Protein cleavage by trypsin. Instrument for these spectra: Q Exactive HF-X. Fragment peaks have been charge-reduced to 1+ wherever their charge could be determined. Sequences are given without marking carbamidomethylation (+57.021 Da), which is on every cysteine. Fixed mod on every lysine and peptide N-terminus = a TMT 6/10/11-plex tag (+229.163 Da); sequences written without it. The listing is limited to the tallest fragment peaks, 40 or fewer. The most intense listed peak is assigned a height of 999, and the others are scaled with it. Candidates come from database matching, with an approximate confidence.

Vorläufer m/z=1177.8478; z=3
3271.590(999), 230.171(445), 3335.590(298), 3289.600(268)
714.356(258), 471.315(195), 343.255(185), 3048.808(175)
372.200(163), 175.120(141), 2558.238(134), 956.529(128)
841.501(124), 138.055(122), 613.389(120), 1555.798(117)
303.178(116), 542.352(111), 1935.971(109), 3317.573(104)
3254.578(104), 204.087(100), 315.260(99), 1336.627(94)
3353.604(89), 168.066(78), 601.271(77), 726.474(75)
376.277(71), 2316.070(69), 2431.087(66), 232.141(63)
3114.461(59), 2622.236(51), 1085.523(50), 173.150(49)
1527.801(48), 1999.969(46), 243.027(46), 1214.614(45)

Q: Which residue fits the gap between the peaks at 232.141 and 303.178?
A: Between the peaks lies a gap of 71.037, matching alanine (A), for which the residue mass is 71.037.

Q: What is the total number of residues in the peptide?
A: Residue count: 32.

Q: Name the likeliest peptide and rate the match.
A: LQAALDDEEAGGRPAM(+15.99)EPGNGS(+79.97)LDLGGDS(+79.97)AGR, 99%

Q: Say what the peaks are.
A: 175.120 is y1 | 230.171 is whole tag | 232.141 is y2 | 303.178 is y3 | 315.260 is a1 | 343.255 is b1 | 372.200 is y4-H3PO4 | 471.315 is b2 | 542.352 is b3 | 601.271 is y7-H3PO4 | 613.389 is b4 | 714.356 is y8-H3PO4 | 726.474 is b5 | 841.501 is b6 | 956.529 is b7 | 1214.614 is b9 | 1527.801 is a13 | 1555.798 is b13 | 1935.971 is b17-CH4SO | 1999.969 is b17 | 2622.236 is b24-H3PO4

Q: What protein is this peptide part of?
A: Heterogeneous nuclear ribonucleoprotein U (HNRNPU, Q00839), residues 38 to 69.

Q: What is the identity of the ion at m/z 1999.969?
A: The peak at m/z 1999.969 is the ion b17, which here means the first 17 residues (LQAALDDEEAGGRPAME), charge 1+.

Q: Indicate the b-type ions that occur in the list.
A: b1, b2, b3, b4, b5, b6, b7, b9, b13 and b17.